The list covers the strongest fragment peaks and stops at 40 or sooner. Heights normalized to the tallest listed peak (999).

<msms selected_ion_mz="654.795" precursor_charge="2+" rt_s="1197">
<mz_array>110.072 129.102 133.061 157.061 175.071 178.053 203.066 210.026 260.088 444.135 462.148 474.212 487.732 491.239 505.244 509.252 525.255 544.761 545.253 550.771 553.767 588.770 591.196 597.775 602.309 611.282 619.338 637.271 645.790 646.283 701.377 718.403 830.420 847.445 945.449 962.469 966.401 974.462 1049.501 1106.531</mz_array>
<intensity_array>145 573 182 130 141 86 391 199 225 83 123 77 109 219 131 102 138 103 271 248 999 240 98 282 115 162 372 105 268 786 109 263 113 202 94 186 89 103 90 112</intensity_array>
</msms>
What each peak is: 133.061 (y1 +N), 491.239 (y4 +RAM), 619.338 (y5 +K), 718.403 (y6 +V), 847.445 (y7 +E), 962.469 (y8 +D), 1049.501 (y9 +S), 525.255 (y9^2+), 1106.531 (y10 +G), 553.767 (y10^2+), 611.282 (y11^2+ +D), 203.066 (b2 +SD), 260.088 (b3 +G), 462.148 (b5 +SD), 591.196 (b6 +E), 974.462 (b9 +VKR), 487.732 (b9^2+), 588.770 (b11^2+ +AM), 474.212 (y4-17), 602.309 (y5-17), 701.377 (y6-17), 830.420 (y7-17), 945.449 (y8-17), 544.761 (y10-18^2+), 545.253 (y10-17^2+), 444.135 (b5-18), 175.071 (a2), 645.790 (precursor-18^2+), 646.283 (precursor-17^2+)
Potential peptides:
  SDGSDEVKRAMN (near certain, 99%)
Monoisotopic mass: 1307.5776 Da; Explained intensity: 75%; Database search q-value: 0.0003; Order not shown by the fragments: A10-M11

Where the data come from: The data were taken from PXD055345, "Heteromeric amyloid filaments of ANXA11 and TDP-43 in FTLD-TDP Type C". The sample material stems from Homo sapiens. Proteins were subjected to digestion with chymotrypsin. The spectra come from Q Exactive Plus, and fragmentation was by HCD.